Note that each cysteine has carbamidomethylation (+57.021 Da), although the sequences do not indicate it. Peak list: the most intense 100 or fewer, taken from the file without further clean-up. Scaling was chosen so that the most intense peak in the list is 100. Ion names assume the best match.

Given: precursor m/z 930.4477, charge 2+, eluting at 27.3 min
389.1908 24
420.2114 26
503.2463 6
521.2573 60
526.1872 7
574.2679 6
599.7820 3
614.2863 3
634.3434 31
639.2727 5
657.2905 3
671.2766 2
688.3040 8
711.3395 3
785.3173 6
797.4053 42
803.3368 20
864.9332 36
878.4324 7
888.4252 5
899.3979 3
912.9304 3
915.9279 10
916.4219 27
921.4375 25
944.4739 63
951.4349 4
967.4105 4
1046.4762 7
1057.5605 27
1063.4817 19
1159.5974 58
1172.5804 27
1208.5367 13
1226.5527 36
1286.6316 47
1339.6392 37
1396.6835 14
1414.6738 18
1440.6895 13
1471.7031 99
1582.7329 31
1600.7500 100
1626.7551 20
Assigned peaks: y4 420.21, y5 +T 521.26, y6 +I 634.34, y7 +Y 797.41, y8 +F 944.47, y9 +I 1057.56, y10 +D 1172.58, y11 +N 1286.63, y12 +Q 1414.67, y13 +G 1471.70, y14 +E 1600.75, y15++ +K 864.93, b3 +MKE 389.19, b5 +GQ 574.27, b6 +N 688.30, b7 +D 803.34, b8 +I 916.42, b9 +F 1063.48, b10 +Y 1226.55, b11 +I 1339.64, b12 +T 1440.69, b14 +GE 1626.76, y5-H2O 503.25, y12-H2O 1396.68, y14-H2O 1582.73, b6-NH3 671.28, b7-H2O 785.32, b8-NH3 899.40, b9-NH3 1046.48, b10-H2O 1208.54, a8 888.43, precursor-H2O++ 921.44
Suggested sequence: MKEGQNDIFYITGESK
Chance of being right: 0.99
Elemental formula: C81H126N20O28S | Calculated monoisotopic mass: 1858.8771 Da | Mass error: +2.0 ppm | Backbone bonds with an ion: 13 of 15 | Precursor neutral mass: 1858.881 Da

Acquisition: The origin of the sample is Arabidopsis thaliana. In vivo substrate trapping of the chloroplast chaperone CLPC1 in Arabidopsis thaliana. Rosette leaf extracts from plants expressing STREPII-tagged CLPC1 wild type or a Walker B trap mutant were affinity purified and analysed by gel-slice LC-MS/MS to find enriched interactors. Strep-Tactin XT affinity purification, SDS-PAGE, 6 gel slices per lane, in-gel trypsin digestion, nanoLC C18 100 min gradient, Q Exactive data-dependent MS/MS. Sample details: material: rosette leaf, StrepTactin affinity eluate. Digestion was done with trypsin. Spectra from Q Exactive.